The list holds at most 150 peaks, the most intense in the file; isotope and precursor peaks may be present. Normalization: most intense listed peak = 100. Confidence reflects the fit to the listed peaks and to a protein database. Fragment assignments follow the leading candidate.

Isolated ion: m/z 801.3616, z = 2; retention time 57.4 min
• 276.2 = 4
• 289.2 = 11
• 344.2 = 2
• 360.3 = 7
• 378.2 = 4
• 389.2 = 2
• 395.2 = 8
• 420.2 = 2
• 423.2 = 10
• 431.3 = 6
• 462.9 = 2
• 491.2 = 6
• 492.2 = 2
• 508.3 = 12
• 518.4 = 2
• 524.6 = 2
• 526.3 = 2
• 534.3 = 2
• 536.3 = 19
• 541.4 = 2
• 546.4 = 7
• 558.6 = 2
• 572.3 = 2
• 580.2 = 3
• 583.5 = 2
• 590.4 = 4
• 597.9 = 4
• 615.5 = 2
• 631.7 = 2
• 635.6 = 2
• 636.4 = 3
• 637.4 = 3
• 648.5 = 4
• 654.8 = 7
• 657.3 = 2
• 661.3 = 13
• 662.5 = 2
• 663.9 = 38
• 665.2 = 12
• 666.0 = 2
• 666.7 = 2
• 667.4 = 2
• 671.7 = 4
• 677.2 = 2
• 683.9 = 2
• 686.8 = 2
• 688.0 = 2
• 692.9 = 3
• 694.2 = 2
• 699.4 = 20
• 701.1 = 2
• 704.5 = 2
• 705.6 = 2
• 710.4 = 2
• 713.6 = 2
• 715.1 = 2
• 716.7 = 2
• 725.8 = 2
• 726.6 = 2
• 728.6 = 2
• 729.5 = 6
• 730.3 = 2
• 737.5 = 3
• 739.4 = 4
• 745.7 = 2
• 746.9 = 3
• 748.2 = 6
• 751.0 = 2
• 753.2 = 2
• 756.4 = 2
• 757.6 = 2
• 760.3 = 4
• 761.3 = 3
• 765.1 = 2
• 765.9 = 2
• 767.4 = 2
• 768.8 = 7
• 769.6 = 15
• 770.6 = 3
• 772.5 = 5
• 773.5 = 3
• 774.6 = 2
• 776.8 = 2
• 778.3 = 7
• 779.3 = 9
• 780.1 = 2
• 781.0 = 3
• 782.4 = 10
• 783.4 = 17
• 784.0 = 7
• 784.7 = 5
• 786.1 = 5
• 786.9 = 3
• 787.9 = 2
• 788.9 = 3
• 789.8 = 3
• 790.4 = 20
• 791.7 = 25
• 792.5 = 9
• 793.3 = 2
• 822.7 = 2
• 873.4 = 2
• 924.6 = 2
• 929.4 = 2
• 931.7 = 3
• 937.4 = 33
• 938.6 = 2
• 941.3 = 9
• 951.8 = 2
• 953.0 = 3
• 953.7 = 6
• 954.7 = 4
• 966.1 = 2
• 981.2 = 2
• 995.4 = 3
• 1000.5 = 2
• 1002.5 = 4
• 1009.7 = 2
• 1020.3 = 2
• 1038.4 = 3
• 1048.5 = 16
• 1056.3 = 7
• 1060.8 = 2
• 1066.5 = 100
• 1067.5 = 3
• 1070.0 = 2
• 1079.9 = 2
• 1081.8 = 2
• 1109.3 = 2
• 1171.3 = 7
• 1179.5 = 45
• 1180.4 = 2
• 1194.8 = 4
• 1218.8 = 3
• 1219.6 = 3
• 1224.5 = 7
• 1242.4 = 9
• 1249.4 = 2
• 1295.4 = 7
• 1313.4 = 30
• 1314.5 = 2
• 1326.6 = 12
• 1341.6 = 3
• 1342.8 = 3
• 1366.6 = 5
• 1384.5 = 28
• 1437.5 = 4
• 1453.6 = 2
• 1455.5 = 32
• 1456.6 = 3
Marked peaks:
mz,ion
289.2,y3
360.3,y4
431.3,y5
546.4,y6
661.3,y7
790.4,y8
937.4,y9
1066.5,y10
1179.5,y11
1326.6,y12
663.9,y12++
699.4,y13++
276.2,b3
423.2,b4
536.3,b5
665.2,b6
941.3,b8
1242.4,b11
1313.4,b12
1384.5,b13
1455.5,b14
1048.5,y10-H2O
1038.4,b9-H2O
1224.5,b11-H2O
1295.4,b12-H2O
1366.6,b13-H2O
1437.5,b14-H2O
395.2,a4
508.3,a5
637.4,a6
662.5,y7 13C
666.0,b6 13C
938.6,y9 13C
1067.5,y10 13C
1180.4,y11 13C
1314.5,b12 13C
1456.6,b14 13C
Candidates:
#1 GFAFIEM(+15.99)EDDAAAAK (confidence 99%)
Modifications: oxidation on M7
Elemental formula: C70H104N16O25S
Theoretical neutral mass: 1600.7079 Da
Mass error: +0.5 ppm
Share of listed intensity explained: 59%
Bond coverage: 13 of 14
Protein match: RNA-binding protein (BatF92_03340, A0A0P0FAI0)
Position in protein: 43-57
Observed mass: 1600.709 Da

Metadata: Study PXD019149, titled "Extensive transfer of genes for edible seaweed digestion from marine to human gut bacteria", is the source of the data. Origin (species): Bacteroides thetaiotaomicron. The digesting enzyme was trypsin. These are CID spectra acquired on LTQ Orbitrap Classic. Fragment m/z values are accurate only to about 0.5.